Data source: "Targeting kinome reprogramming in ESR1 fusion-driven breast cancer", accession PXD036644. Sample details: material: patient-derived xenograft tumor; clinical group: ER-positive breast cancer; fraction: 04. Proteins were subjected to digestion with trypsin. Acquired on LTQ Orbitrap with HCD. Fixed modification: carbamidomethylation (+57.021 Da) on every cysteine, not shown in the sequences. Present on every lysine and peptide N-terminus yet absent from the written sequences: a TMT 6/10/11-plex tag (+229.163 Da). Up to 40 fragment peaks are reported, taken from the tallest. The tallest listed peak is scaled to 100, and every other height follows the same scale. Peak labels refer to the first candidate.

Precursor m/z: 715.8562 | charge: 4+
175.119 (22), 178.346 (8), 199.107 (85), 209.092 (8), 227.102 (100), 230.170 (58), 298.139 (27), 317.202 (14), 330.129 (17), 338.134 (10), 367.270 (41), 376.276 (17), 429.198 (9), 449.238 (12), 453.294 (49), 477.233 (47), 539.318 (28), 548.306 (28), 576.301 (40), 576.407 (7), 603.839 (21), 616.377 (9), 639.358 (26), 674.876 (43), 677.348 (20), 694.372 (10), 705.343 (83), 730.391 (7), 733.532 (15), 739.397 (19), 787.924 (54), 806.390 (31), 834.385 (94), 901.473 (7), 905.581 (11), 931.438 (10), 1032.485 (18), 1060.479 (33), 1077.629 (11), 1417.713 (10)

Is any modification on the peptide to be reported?
Negative.

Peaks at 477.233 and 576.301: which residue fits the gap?
The spacing of 99.068 matches valine (V), whose residue mass is 99.068.

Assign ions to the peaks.
y1 +K 376.276 | y2 +K 733.532 | y2²⁺ 367.270 | y4 +GD 905.581 | y4²⁺ 453.294 | y6 +GD 1077.629 | y6²⁺ 539.318 | y7²⁺ +E 603.839 | y8²⁺ +A 639.358 | y9²⁺ +A 674.876 | y10²⁺ +E 739.397 | y11²⁺ +P 787.924 | b1 +S 317.202 | b2 +C 477.233 | b3 +V 576.301 | b4 +E 705.343 | b5 +E 834.385 | b6 +P 931.438 | b7 +E 1060.479 | y10-H2O²⁺ 730.391 | a2 449.238 | a3 548.306 | a4 677.348 | a5 806.390 | a7 1032.485 | int. EP-CO 199.107 | int. EP-H2O 209.092 | int. EP 227.102 | int. PEA 298.139 | whole tag 230.170

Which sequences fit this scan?
SCVEEPEPEPEAAEGDGDKK
Reliability: 0.99

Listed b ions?
b1, b2, b3, b4, b5, b6 and b7.

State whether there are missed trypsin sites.
It contains 1, located after K19.

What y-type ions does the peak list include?
y1, y2, y4, y6, y7, y8, y9, y10 and y11.

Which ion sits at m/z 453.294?
Assignment for m/z 453.294: y4²⁺, i.e. the last 4 residues (GDKK), charge 2+.